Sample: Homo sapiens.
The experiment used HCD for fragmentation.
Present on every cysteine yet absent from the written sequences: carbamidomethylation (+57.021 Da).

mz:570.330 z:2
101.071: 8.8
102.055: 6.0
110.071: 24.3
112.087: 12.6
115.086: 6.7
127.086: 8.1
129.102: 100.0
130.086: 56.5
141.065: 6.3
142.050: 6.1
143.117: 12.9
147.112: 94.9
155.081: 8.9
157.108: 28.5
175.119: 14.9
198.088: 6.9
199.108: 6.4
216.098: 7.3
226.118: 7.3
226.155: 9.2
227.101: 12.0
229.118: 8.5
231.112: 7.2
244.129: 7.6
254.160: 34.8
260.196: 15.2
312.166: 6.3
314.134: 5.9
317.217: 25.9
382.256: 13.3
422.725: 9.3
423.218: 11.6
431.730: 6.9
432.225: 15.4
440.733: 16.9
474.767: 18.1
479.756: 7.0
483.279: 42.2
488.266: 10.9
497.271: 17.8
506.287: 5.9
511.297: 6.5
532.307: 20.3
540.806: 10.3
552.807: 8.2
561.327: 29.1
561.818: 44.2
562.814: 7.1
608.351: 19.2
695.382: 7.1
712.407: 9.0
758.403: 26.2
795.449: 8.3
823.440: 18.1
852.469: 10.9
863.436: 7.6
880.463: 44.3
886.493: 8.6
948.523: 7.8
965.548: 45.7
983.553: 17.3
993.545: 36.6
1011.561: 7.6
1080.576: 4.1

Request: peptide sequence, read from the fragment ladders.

The neutral mass of the precursor (m/z 570.330, 2+) is 1138.645 Da.

Take water plus a proton (19.018) as the start and read the y series from the C-terminus:
y1 147.112: +128.094 = K
y2 260.196: +113.084 = L/I
y3 317.217: +57.021 = G
y5 532.307: +215.090 = a gap that fits N + T, or Q + S (order open)
y7 758.403: +226.096 = a gap that fits E + P (order open)
y8 886.493: +128.090 = K
y9 983.553: +97.060 = P
Last y -> MH+ (whole peptide): 156.10 = R

b-ion ladder, read starting at the N-terminus, from a single proton (1.007):
b2 254.160: +253.153 = a gap that fits P + R (order open)
b3 382.256: +128.096 = K
b5 608.351: +226.095 = a gap that fits E + P (order open)
b6 695.382: +87.031 = S
b7 823.440: +128.058 = Q
b8 880.463: +57.023 = G
b9 993.545: +113.082 = L/I
What remains between the final b ion and the whole peptide (MH+, less water)? 128.10 = K

That gives RPK<gap 226.095>SQGLK; these steps do not settle the rest. I and L are not distinguished.

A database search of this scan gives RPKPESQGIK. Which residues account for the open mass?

Gap 226.095 -> PE (226.095)
Peptide mass: 1138.646 Da (calculated).

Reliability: confident, 99%
Fragment matches:
101.071  immonium Q
102.055  immonium E
112.087  immonium R-NH3
129.102  y1-H2O
130.086  y1-NH3
147.112  y1
198.088  int SQ-H2O
199.108  int PE-CO
216.098  int SQ
226.155  int PK
227.101  int PE
254.160  b2
260.196  y2
314.134  int PES
317.217  y3
382.256  b3
431.730  b8-H2O++
432.225  b8-NH3++
440.733  b8++
488.266  b9-H2O++
532.307  y5
561.327  precursor-H2O++
561.818  precursor-NH3++
608.351  b5
695.382  b6
758.403  y7
795.449  a7
823.440  b7
852.469  a8
863.436  b8-NH3
880.463  b8
886.493  y8
965.548  y9-H2O
983.553  y9
993.545  b9